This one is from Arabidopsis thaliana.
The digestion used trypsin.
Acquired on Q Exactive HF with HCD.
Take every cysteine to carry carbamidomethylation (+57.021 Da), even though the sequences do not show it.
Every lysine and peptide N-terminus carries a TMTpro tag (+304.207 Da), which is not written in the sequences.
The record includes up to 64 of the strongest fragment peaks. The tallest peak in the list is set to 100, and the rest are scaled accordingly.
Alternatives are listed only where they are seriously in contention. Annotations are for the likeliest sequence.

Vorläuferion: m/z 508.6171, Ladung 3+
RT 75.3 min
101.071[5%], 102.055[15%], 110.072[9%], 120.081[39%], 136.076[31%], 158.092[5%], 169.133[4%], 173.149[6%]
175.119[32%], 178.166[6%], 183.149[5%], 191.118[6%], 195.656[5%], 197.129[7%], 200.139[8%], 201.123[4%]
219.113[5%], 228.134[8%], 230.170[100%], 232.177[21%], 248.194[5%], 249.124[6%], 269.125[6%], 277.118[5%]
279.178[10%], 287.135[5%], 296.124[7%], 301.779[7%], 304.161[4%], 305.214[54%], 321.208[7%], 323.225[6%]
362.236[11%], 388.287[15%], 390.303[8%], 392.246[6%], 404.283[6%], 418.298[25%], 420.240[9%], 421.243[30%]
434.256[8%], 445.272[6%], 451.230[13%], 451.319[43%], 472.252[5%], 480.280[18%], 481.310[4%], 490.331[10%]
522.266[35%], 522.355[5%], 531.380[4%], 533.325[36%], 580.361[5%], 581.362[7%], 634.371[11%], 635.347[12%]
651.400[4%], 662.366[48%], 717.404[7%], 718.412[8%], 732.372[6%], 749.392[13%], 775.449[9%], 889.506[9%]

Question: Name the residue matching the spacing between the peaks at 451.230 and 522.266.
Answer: The interval measures 71.036 and matches alanine (A), residue mass 71.037.

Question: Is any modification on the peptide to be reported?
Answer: Modifications to report: none.

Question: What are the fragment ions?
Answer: immonium E = 102.055 | immonium F = 120.081 | y1-17 = 158.092 | y1 = 175.119 | y2-17 = 287.135 | y2 = 304.161 | whole tag = 305.214 | a1 = 390.303 | b1 = 418.298 | y3 = 451.230 | y4 = 522.266 | b2 = 533.325 | a3 = 634.371 | y5 = 635.347 | b3 = 662.366 | y6-17 = 732.372 | y6 = 749.392 | b4 = 775.449

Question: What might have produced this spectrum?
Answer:
  IDELNIAFER, 99%

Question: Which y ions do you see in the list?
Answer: y1, y2, y3, y4, y5 and y6.

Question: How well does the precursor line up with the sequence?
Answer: The expected m/z is 508.6178, making the error -1.4 ppm.

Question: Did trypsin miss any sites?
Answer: Zero.

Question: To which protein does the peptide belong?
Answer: Cinnamyl alcohol dehydrogenase 4 (CAD4, P48523), residues 328 to 337; number of other genes with the same peptide: 1.